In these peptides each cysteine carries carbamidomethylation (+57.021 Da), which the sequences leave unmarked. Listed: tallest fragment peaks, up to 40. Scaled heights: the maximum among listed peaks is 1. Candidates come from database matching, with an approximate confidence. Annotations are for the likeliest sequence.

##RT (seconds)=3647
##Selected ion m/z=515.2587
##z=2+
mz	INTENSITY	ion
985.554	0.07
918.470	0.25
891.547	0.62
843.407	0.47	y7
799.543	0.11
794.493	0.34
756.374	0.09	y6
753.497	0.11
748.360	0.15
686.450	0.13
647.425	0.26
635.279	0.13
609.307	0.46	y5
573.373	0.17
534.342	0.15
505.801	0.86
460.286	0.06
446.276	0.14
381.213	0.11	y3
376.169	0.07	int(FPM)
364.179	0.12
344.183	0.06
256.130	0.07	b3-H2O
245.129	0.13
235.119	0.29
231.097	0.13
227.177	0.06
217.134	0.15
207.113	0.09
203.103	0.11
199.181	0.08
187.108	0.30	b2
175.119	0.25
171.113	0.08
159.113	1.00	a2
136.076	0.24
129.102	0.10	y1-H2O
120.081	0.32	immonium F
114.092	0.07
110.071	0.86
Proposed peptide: SVSFPMFSK
How sure: 0.99
Modified residues: none; Elemental formula: C48H72N10O13S; Explained intensity: 32%; Source protein: Glutathione peroxidase 7 (Gpx7, Q99LJ6); Protein positions: 108-116; Precursor neutral mass: 1028.503 Da; Cleavage: one end was not made by the enzyme

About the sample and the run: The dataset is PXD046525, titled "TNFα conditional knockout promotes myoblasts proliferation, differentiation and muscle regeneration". Material from Mus musculus was analysed. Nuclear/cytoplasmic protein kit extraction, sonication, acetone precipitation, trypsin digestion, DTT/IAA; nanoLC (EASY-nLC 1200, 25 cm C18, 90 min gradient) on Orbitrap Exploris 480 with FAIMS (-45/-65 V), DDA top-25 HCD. Conditions of this sample: material: primary myoblasts; genotype: floxed control (Tnf flox); time: 2 days differentiation; extract: nuclear protein fraction. The protease used was trypsin. MS instrument: Orbitrap Exploris 480 | fragmentation: HCD.